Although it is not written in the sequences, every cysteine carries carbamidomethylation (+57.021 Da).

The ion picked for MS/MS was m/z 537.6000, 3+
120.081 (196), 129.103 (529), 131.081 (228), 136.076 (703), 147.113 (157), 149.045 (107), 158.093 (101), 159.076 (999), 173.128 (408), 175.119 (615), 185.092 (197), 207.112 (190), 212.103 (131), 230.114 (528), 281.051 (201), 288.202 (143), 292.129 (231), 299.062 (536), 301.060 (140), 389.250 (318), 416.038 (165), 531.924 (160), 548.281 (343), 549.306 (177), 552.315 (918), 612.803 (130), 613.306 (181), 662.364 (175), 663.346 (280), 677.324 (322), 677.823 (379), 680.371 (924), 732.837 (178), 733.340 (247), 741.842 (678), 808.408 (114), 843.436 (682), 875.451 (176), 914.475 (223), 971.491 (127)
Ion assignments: y11^2 (741.842) | y1 (175.119) | y10^2 13C (677.823) | y8^2 (548.281) | y10^2 (677.324) | y11-17^2 (733.340) | b3-18^2 (185.092) | imm F (120.081) | y9^2 13C (613.306) | y11-18^2 (732.837) | precursor-17^3 (531.924) | y9^2 (612.803) | y6 (808.408) | y1-17 (158.093)
Best hit: KEEEMRQMFVQR
Estimated confidence: 0.99
Other candidates: none in contention
PTMs: none
Precursor mass error: +4.8 ppm
Backbone bonds with an ion: 6 of 11
Protein: Septin-6 (SEPTIN6, Q14141)
Position in protein: 338-349
Protein's organism: Homo sapiens
Order not shown by the fragments: M5-R6, Q7-Q11

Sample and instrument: The sample derives from Homo sapiens. The protease used was trypsin. Peptides were fragmented with HCD.